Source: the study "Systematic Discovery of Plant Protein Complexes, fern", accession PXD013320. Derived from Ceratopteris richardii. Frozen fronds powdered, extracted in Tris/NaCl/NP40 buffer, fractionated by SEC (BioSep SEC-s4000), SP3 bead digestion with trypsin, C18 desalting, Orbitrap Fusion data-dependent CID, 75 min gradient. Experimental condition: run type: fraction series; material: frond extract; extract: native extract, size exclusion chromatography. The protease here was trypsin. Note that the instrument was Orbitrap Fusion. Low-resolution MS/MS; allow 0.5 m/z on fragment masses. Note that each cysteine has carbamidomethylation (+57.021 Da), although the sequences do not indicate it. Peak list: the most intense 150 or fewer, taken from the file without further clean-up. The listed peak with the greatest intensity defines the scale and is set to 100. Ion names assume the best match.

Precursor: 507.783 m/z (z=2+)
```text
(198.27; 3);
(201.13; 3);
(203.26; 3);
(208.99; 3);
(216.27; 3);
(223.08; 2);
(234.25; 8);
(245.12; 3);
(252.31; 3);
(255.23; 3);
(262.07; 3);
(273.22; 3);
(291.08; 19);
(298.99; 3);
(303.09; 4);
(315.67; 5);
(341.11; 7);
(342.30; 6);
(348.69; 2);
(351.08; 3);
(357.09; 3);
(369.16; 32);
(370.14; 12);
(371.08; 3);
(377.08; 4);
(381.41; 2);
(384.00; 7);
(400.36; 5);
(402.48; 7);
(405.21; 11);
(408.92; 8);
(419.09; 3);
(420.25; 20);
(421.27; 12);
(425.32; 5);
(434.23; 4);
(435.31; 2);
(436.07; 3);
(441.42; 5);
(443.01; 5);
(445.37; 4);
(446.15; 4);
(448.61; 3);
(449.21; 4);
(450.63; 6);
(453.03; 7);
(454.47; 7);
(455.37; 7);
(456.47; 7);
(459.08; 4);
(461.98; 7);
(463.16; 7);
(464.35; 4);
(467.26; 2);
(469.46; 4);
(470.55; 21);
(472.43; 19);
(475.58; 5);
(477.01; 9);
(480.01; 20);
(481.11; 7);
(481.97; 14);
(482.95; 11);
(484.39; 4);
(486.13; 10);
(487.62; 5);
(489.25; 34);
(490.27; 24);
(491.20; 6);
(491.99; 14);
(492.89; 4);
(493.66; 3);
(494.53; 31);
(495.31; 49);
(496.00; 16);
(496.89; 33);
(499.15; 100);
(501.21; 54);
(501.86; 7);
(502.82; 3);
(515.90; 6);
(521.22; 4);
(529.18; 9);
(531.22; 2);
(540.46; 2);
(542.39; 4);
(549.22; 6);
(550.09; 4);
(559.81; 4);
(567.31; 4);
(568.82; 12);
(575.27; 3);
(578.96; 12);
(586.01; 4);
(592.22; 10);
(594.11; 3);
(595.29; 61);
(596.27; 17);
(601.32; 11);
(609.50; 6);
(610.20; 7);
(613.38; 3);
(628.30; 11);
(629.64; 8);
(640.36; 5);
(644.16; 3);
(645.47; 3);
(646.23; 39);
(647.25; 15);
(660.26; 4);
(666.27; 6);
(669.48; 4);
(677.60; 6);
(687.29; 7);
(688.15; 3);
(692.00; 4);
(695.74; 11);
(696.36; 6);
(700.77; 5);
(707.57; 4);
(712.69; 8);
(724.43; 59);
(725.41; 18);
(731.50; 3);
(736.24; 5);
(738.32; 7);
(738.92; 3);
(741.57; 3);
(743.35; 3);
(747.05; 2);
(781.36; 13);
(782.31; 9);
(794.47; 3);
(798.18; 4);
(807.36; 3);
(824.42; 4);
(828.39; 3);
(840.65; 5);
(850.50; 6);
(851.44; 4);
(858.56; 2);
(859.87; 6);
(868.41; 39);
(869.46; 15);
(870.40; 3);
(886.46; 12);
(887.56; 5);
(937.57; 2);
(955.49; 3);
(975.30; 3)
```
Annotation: 291.08 y3 | 369.16 b3 | 420.25 y4 | 449.21 b4-NH3 | 499.15 precursor-H2O(2+) | 531.22 y5-H2O | 549.22 y5 | 595.29 b5 | 596.27 b5 13C | 646.23 y6 | 647.25 y6 13C | 724.43 b6 | 725.41 b6 13C | 781.36 b7 | 868.41 b8 | 869.46 b8 13C
Assignment: RLVPEEGSK
Match confidence: secure
Modifications: none; Formula: C43H75N13O15; Intensity explained: 33%; Bonds covered: 6 of 8; Protein's organism: Ceratopteris richardii; Neutral mass: 1013.551 Da